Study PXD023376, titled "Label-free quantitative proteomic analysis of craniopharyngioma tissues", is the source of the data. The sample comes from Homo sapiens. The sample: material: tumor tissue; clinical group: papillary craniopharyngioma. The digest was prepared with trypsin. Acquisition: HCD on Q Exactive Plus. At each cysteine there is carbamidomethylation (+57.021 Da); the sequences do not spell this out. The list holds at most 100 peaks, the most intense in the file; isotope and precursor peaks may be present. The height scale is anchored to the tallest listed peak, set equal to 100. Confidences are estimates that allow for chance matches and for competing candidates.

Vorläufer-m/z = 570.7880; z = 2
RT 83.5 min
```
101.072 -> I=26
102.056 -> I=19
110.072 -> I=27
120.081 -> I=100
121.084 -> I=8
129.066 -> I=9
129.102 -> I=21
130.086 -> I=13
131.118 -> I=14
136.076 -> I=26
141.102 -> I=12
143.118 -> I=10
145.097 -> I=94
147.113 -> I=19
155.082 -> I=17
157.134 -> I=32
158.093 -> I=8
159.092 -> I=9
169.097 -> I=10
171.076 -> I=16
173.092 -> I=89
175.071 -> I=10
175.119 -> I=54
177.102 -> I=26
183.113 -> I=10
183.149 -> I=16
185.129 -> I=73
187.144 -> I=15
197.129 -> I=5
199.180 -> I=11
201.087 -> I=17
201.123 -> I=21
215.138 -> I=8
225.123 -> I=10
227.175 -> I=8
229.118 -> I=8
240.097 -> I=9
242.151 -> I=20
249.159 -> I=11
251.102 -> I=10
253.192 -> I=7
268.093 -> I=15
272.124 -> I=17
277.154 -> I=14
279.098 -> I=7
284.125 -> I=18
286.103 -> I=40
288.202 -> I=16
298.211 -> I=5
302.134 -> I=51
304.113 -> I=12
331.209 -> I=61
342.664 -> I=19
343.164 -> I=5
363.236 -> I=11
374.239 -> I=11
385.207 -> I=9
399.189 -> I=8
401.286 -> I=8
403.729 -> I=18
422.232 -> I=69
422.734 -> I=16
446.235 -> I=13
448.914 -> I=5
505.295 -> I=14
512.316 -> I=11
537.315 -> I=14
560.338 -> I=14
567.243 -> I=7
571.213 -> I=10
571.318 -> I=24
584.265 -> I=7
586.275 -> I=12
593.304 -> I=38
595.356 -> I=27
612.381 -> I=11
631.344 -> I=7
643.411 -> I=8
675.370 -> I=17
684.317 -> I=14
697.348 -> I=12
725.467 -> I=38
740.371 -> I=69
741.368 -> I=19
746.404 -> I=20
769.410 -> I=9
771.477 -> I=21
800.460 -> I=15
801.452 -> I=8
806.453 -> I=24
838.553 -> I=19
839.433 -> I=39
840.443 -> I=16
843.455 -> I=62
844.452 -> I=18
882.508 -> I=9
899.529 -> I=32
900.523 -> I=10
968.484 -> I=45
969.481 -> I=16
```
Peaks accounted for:
* 175.119 = y1
* 331.209 = y3
* 446.235 = y4
* 593.304 = y5
* 740.371 = y6
* 839.433 = y7
* 968.484 = y8
* 173.092 = b2
* 302.134 = b3
* 158.093 = y1-NH3
* 155.082 = b2-H2O
* 284.125 = b3-H2O
* 145.097 = a2
* 272.124 = int(DGV)
* 102.056 = immonium E
* 120.081 = immonium F
* 121.084 = immonium F 13C
* 741.368 = y6 13C
* 840.443 = y7 13C
* 969.481 = y8 13C
Suggested sequence: TAEVFFDGVR
Assignment confidence: 99%
Monoisotopic mass: 1139.5611 Da
Mass error: +0.3 ppm
Share of listed intensity explained: 37%
Bonds covered: 7 of 9
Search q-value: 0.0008
Taxon: Homo sapiens
Observed mass: 1139.561 Da
Peptide ends: one end was not made by the enzyme
Order taken from the database: T1-A2, G8-V9